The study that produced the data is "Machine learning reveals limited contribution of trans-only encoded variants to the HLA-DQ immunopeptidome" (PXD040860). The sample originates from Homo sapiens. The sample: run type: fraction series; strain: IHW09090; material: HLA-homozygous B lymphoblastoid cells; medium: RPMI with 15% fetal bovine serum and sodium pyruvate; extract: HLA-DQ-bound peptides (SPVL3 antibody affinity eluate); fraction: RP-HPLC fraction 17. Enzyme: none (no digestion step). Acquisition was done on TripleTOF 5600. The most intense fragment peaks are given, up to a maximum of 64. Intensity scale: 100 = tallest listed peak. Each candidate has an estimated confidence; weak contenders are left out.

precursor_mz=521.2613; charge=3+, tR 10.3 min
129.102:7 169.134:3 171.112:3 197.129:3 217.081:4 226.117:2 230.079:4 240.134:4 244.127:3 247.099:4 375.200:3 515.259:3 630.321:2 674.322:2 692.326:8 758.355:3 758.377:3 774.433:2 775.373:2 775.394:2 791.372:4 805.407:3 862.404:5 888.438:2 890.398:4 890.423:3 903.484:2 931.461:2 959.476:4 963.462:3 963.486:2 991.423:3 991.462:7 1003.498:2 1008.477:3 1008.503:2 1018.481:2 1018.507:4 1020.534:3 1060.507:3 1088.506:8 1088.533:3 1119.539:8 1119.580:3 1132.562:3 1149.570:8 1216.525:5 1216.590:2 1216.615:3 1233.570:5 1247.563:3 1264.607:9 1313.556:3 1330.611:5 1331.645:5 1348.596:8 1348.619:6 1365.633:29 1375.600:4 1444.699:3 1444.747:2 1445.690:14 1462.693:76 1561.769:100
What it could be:
* VPTDEARAFAEKNN, confident, 99%
PTMs: none | Chemical formula: C66H104N20O24 | Calculated monoisotopic mass: 1560.7532 Da | Matched intensity: 63% | Backbone bonds with an ion: 7 of 13 | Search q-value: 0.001 | From protein: Ras-related protein Rab-11B (RAB11B, Q15907) | Location: 134-147 | Protein's organism: Homo sapiens | Residues the ladder does not order: A6-E11
Assignments:
1561.769 precursor
1462.693 y13
1365.633 y12
1445.690 y13-NH3
1264.607 y11
1149.570 y10
1348.619 y12-NH3
230.079 y2-NH3
247.099 y2
217.081 int TD
1444.699 y13-H2O
1247.563 y11-NH3
1020.534 y9
515.259 precursor-H2O³⁺
375.200 y3
197.129 b2
169.134 a2
674.322 y12-H2O²⁺
1003.498 y9-NH3
775.373 y7-H2O
931.461 y8-H2O